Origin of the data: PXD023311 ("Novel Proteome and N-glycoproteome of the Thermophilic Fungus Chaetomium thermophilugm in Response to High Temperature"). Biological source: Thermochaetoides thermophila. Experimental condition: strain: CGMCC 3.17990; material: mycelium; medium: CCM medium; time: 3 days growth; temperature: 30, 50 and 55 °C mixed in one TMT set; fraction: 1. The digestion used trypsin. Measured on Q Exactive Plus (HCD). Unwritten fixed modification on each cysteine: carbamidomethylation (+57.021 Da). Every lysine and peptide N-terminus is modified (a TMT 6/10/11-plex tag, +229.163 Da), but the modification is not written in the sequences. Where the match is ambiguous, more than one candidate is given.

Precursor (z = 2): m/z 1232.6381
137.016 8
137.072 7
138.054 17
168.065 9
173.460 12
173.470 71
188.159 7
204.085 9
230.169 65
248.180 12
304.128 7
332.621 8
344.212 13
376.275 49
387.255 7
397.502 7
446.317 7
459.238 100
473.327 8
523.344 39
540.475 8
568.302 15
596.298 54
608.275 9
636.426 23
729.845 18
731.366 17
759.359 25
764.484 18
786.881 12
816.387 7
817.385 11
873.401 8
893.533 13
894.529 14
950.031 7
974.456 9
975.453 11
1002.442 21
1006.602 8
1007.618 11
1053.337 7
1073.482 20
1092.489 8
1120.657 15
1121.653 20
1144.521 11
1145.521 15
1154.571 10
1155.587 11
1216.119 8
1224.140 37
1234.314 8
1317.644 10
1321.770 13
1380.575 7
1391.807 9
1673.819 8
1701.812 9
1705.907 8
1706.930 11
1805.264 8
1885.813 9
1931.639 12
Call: NDHYGGEAASLNLEQLFK
Assignment confidence: 0.90
Modified residues: only the fixed ones
Formula: C104[13C]8H172N26[15N]2O34
Error: -7.4 ppm
Share of listed intensity explained: 60%
Bonds covered: 16 of 17
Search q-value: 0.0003
Protein: Rab GDP dissociation inhibitor (CTHT_0029670, G0S8F2)
Residues: 40-57
Protein's organism: Chaetomium thermophilum
Peak annotations:
137.016 8 unknown
137.072 7 unknown
138.054 17 unknown
168.065 9 unknown
173.460 12 unknown
173.470 71 unknown
188.159 7 unknown
204.085 9 unknown
230.169 65 cleaved tag
248.180 12 unknown
304.128 7 unknown
332.621 8 unknown
344.212 13 b1+
376.275 49 y1+
387.255 7 unknown
397.502 7 unknown
446.317 7 unknown
459.238 100 b2+
473.327 8 unknown
523.344 39 y2+
540.475 8 unknown
568.302 15 a3+
596.298 54 b3+
608.275 9 unknown
636.426 23 y3+
729.845 18 b12++
731.366 17 a4+
759.359 25 b4+
764.484 18 y4+
786.881 12 unknown
816.387 7 b5+
817.385 11 unknown
873.401 8 b6+
893.533 13 y5+
894.529 14 y5+ iso1
950.031 7 unknown
974.456 9 a7+
975.453 11 unknown
1002.442 21 b7+
1006.602 8 y6+
1007.618 11 unknown
1053.337 7 unknown
1073.482 20 b8+
1092.489 8 unknown
1120.657 15 y7+
1121.653 20 y7+ iso1
1144.521 11 b9+
1145.521 15 unknown
1154.571 10 unknown
1155.587 11 unknown
1216.119 8 unknown
1224.140 37 parent-NH3++
1234.314 8 unknown
1317.644 10 unknown
1321.770 13 unknown
1380.575 7 unknown
1391.807 9 y10+
1673.819 8 unknown
1701.812 9 unknown
1705.907 8 y14+
1706.930 11 unknown
1805.264 8 unknown
1885.813 9 unknown
1931.639 12 unknown